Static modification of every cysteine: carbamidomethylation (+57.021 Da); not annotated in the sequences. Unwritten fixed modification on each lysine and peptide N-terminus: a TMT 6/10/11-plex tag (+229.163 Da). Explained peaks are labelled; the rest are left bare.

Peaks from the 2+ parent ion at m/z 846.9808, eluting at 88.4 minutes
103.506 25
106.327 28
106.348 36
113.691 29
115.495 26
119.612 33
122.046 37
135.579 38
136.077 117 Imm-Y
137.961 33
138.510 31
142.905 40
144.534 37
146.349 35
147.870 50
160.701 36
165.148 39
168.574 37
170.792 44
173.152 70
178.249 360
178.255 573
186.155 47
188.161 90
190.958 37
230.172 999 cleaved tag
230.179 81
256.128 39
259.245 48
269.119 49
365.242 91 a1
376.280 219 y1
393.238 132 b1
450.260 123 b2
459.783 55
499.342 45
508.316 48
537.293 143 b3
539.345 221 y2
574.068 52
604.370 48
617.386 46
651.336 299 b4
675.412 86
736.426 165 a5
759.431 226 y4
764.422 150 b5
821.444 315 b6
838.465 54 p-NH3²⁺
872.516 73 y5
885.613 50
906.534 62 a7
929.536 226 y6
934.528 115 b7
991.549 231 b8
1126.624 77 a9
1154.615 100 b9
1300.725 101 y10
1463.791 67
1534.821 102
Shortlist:
* YGSNLGLGYYK (prob. 99%)
Modified residues: only the fixed ones
Molecular formula: C74[13C]8H123N15[15N]2O21
Precursor error: +10.7 ppm
Matched intensity: 62%
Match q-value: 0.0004
Measured neutral mass: 1691.947 Da
Residues whose order the peaks leave open: none

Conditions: The biological source of the sample is Desulfitobacterium hafniense DCB-2. Experimental condition: strain: DCB-2; material: cells; extract: OFF-Gel peptide fraction; fraction: 12. Protease used: trypsin. Instrument used: Orbitrap Fusion Lumos. Fragmentation used: HCD.